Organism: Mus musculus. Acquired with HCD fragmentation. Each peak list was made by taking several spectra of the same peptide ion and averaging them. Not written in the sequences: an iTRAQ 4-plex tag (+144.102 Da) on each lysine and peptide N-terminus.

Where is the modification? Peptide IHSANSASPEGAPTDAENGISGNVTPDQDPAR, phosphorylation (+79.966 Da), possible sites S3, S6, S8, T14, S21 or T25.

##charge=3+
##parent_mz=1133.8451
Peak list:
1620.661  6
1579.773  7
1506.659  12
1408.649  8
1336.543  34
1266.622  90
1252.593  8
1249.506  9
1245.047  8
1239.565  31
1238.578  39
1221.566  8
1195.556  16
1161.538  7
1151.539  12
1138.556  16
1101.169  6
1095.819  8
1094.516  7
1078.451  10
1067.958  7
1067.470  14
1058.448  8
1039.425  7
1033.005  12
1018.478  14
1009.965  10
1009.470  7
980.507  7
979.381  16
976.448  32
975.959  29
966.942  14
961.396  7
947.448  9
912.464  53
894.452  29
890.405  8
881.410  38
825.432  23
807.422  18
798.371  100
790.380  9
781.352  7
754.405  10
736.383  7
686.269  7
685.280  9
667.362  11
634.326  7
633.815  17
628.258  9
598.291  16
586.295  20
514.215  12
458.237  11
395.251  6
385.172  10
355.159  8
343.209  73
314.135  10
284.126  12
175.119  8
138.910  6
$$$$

The modification is placed on T25, which gives IHSANSASPEGAPTDAENGISGNVT(+79.97)PDQDPAR. There is a fit between y8+ at 979.381, y9+ at 1078.451 and y11+ at 1249.506 and T25, and none between y8+ at 979.381, y9+ at 1078.451 and y11+ at 1249.506 and S21. ion(s): b19++ at 975.959, y8+ at 979.381 and y12+ at 1336.543 | fits: T25 | does not fit: T14. ion(s): b8+ at 912.464, b12+ at 1266.622 and y12+ at 1336.543 | fits: T25 | does not fit: S8.

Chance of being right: 99%
Fragment ions: y1+ = 175.119 | int(PEG) = 284.126 | int(SPE) = 314.135 | y3+ = 343.209 | int(PEGA) = 355.159 | int(ASPE) = 385.172 | b2+ = 395.251 | y4+ = 458.237 | int(PTDAE) = 514.215 | y5+ = 586.295 | b11++ = 598.291 | int(PTDAEN) = 628.258 | b12++ = 633.815 | b12++ iso1 = 634.326 | b5+ = 667.362 | b6-H2O+ = 736.383 | b6+ = 754.405 | y7-NH3+ = 781.352 | b15++ = 790.380 | y7+ = 798.371 | b7-H2O+ = 807.422 | b7+ = 825.432 | y8-H3PO4+ = 881.410 | b17++ = 890.405 | b8-H2O+ = 894.452 | b8+ = 912.464 | b18++ = 947.448 | y8-H2O+ = 961.396 | b19-H2O++ = 966.942 | b19++ = 975.959 | b19++ iso1 = 976.448 | y8+ = 979.381 | y20-H3PO4++ = 1018.478 | y20-H2O++ = 1058.448 | y20++ = 1067.470 | y20++ iso1 = 1067.958 | y9+ = 1078.451 | y10-H3PO4+ = 1094.516 | prec-H3PO4+++ = 1101.169 | b10+ = 1138.556 | y11-H3PO4+ = 1151.539 | b23++ = 1161.538 | b11+ = 1195.556 | y12-H3PO4+ = 1238.578 | y12-H3PO4+ iso1 = 1239.565 | y11+ = 1249.506 | b25-H3PO4++ = 1252.593 | b12+ = 1266.622 | y12+ = 1336.543 | y14-H3PO4+ = 1408.649 | y14+ = 1506.659 | b15+ = 1579.773 | y15+ = 1620.661